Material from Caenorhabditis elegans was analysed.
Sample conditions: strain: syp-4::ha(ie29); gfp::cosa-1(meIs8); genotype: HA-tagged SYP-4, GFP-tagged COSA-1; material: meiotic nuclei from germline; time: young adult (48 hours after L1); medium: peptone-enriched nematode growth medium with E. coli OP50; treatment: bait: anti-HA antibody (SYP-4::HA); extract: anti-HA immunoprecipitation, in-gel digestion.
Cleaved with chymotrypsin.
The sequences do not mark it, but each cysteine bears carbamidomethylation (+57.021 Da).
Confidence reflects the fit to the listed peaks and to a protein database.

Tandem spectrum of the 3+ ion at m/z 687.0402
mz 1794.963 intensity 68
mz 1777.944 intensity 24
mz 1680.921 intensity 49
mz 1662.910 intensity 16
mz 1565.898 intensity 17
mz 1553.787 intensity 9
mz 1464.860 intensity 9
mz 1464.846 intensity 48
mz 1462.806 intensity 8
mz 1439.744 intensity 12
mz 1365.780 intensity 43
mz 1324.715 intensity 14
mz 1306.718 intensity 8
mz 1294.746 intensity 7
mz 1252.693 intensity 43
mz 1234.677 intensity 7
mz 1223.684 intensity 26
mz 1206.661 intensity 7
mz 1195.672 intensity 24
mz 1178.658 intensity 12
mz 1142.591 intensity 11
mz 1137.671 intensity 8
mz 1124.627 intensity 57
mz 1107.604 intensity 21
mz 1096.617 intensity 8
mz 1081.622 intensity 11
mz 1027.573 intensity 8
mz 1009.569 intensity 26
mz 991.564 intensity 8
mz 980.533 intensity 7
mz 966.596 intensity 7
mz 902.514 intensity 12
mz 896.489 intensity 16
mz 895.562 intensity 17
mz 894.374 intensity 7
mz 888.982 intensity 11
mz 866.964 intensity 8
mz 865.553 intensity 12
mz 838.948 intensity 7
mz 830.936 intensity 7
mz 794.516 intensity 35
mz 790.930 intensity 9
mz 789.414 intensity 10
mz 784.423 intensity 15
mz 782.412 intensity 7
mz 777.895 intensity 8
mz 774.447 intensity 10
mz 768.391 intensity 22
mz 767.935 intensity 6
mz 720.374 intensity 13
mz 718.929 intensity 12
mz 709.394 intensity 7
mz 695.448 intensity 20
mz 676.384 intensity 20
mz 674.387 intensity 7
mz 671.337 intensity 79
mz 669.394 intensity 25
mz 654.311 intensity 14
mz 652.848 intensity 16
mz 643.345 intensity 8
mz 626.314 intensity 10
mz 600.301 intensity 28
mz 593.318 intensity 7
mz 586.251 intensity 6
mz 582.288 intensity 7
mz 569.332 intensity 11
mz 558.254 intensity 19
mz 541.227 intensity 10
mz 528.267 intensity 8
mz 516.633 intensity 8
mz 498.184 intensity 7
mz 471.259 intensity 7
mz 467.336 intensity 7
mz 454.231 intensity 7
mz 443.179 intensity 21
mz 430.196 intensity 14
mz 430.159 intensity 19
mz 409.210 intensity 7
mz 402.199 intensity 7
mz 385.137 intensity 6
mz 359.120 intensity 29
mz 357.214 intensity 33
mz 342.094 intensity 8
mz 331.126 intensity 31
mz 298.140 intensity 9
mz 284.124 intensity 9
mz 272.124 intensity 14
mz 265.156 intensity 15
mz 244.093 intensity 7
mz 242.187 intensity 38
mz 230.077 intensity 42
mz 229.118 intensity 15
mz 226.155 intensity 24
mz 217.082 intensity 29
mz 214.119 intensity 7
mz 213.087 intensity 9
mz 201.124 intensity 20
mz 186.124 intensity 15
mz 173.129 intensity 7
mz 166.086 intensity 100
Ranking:
1. LKDNEAPKLKDIVTDNVF | 99%
PTMs: none | Formula: C92H151N23O30 | Error: -0.5 ppm | Matched intensity: 62% | Source protein: Nucleolar protein dao-5 (dao-5, Q9XVS4) | Protein positions: 39-56 | Protein's organism: Caenorhabditis elegans
Fragment matches: 166.09 is y1; 173.13 is internal-VT-CO; 186.12 is internal-NV-CO; 201.12 is internal-VT; 214.12 is internal-NV; 217.08 is internal-TD; 226.16 is internal-PK; 229.12 is internal-DI; 230.08 is internal-DN; 242.19 is b2; 244.09 is internal-NE; 265.16 is y2; 298.14 is internal-EAP; 331.13 is internal-TDN; 357.21 is b3; 359.12 is internal-DNE; 430.16 is internal-DNEA; 430.20 is internal-VTDN; 454.23 is b4-NH3; 467.34 is internal-PKLK; 471.26 is b4; 569.33 is b10 2+; 582.29 is b5-H2O; 600.30 is b5; 643.35 is a6; 654.31 is b6-NH3; 671.34 is b6; 674.39 is b12-H2O 2+; 695.45 is internal-PKLKDI; 768.39 is b7; 774.45 is b14-H2O 2+; 789.41 is y7-H2O; 888.98 is b16-H2O 2+; 896.49 is b8; 991.56 is b9-H2O; 1009.57 is b9; 1137.67 is b10; 1234.68 is b11-H2O; 1252.69 is b11; 1365.78 is b12; 1464.85 is b13; 1565.90 is b14; 1662.91 is b15-H2O; 1680.92 is b15; 1777.94 is b16-NH3; 1794.96 is b16